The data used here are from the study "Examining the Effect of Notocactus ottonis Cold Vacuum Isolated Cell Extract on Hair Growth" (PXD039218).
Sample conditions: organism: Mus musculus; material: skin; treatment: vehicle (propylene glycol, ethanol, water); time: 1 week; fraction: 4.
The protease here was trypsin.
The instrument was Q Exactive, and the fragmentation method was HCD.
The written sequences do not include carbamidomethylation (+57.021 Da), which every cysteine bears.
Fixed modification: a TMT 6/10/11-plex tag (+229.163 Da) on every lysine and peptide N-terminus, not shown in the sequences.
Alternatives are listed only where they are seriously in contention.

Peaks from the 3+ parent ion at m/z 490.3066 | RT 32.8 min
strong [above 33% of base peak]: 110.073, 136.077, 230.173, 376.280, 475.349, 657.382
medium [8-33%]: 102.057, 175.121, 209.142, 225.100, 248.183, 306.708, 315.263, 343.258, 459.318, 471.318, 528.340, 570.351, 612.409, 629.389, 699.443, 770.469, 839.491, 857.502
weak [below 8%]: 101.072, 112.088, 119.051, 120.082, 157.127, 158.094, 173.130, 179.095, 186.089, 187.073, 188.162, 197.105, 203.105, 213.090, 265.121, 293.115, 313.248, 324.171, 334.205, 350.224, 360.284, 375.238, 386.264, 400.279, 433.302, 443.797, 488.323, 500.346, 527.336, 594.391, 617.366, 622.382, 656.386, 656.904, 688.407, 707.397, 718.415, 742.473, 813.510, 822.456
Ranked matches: {"LQGEISHVK": 0.99}
Elemental formula: C60[13C]8H115N15[15N]2O18
Calculated monoisotopic mass: 1467.8815 Da
Error: +11.2 ppm
Backbone bonds with an ion: 8 of 8
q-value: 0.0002
Order not shown by the fragments: none
Fragment assignments:
ion	m/z
imm Q	101.072
imm E	102.057
imm H	110.073
int. QG-CO	158.094
int. QG	186.089
int. GE	187.073
int. SH-CO	197.105
int. SH	225.100
intact tag	230.173
y3++	306.708
a1+	315.263
int. SHV	324.171
b1+	343.258
y4++	350.224
y1+	376.280
b2+	471.318
y2+	475.349
a3+	500.346
b3+	528.340
y3+	612.409
a4+	629.389
b4+	657.382
y4+	699.443
a5+	742.473
b5+	770.469
b6-H2O+	839.491
b6+	857.502